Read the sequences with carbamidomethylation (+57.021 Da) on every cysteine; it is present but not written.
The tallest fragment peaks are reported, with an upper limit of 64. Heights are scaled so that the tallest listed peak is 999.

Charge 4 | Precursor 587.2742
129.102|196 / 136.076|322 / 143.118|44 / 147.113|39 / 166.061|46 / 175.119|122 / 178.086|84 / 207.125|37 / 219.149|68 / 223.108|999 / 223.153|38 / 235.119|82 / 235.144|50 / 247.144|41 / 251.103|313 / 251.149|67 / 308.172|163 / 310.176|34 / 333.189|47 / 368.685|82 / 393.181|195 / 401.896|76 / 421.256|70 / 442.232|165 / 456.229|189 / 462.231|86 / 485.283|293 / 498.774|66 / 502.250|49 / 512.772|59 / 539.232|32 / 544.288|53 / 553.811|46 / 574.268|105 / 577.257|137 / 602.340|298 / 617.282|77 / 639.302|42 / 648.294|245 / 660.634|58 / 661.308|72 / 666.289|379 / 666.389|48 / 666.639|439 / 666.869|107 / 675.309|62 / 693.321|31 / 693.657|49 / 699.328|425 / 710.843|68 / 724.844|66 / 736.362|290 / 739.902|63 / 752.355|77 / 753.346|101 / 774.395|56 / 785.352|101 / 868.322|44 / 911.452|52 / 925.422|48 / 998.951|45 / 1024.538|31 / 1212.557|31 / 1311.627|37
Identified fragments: 136.076 imm(Y) | 175.119 y1 | 219.149 int(VF-CO) | 223.108 a2 | 247.144 int(VF) | 251.103 b2 | 333.189 y3 | 393.181 y7++ | 462.231 y4 | 539.232 y9++ | 574.268 y14+++ | 577.257 y5 | 617.282 y15+++ | 648.294 y6 | 699.328 y17+++ | 785.352 y7 | 925.422 y15++ | 998.951 y16++
Assignment: SYVFQ(deam)TRKEQ(deam)YEHADEASR 0.85; something unlisted 0.15
Chemical formula: C101H148N28O37
Precursor mass error: +5.0 ppm
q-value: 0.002

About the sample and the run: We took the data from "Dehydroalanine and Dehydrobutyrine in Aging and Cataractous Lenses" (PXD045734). Taxonomy: Homo sapiens. Recorded for this sample: material: lens fiber cells; extract: urea-insoluble fraction; lens region: outer nucleus. Digestion: trypsin. MS/MS on Q Exactive, fragmentation by HCD.